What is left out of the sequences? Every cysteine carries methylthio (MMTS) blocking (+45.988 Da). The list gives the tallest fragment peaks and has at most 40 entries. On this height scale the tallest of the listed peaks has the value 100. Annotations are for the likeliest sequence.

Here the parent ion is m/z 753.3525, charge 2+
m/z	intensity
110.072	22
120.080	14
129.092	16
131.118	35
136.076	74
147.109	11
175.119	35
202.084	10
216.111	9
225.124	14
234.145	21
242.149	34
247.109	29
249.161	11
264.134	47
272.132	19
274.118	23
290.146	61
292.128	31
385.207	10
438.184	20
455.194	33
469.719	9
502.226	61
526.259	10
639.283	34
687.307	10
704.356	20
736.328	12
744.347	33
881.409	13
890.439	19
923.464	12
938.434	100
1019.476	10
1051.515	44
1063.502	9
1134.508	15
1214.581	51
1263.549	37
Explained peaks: 110.07 = H immonium; 136.08 = Y immonium; 175.12 = y1; 264.13 = a2; 272.13 = y2-H2O; 274.12 = b2-H2O; 290.15 = y2; 292.13 = b2; 455.19 = b3; 469.72 = y8^2+; 502.23 = y4; 526.26 = y9^2+; 639.28 = y5; 736.33 = b6-H2O; 744.35 = p-H2O^2+; 881.41 = y7; 938.43 = y8; 1051.52 = y9; 1214.58 = y10
Shortlist:
#1 QYYIGEIHPDDR | very high, 99%
Mods: none
Calculated monoisotopic mass: 1504.6947 Da
Mass error: -2.8 ppm
Intensity explained: 66%
Bond coverage: 8 of 11
Protein match: Cytochrome b5 type B (CYB5B, Q5ZI85)
Residues: 87-98
Stretches of unproven order: Q1-Y2, E6-I7, P9-D10

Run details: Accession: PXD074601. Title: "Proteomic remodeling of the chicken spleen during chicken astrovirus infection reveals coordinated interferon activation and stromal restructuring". Source species: Gallus gallus. Sample conditions: strain: specific-pathogen-free White Leghorn; material: spleen; time: 4 days post-infection. Cleaved with trypsin. These spectra were measured on Q Exactive.